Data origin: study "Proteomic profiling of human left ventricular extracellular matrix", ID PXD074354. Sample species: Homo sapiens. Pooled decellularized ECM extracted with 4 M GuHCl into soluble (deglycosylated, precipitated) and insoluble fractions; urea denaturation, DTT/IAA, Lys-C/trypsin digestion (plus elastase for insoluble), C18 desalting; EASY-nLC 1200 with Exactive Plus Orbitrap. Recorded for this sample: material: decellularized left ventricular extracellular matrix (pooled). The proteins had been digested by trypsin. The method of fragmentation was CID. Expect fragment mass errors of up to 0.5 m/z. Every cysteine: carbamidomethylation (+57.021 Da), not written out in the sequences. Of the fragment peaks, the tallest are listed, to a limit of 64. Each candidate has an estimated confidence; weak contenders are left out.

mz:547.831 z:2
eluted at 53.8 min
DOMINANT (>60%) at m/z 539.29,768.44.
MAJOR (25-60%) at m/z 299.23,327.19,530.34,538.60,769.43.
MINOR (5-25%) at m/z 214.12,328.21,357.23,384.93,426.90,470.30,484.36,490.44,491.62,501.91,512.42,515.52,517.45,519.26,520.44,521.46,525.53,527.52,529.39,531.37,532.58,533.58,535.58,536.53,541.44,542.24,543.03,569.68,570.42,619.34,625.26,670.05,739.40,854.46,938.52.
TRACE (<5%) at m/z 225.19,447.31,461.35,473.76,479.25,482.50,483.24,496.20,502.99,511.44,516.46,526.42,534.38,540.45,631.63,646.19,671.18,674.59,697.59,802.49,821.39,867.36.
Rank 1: GVGLPGGSLPIK
Probability: 0.99
Competing matches: none
Calculated monoisotopic mass: 1093.6495 Da
Backbone bonds with an ion: 5 of 11
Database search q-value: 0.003
Taxon: Homo sapiens
Fragment assignments:
y8 768.44
prec-18^2 538.60
y8 13C 769.43
b4 327.19
a4 299.23
y8^2 384.93
b3 214.12
b8 625.26
y4 470.30
y3 357.23
y10 938.52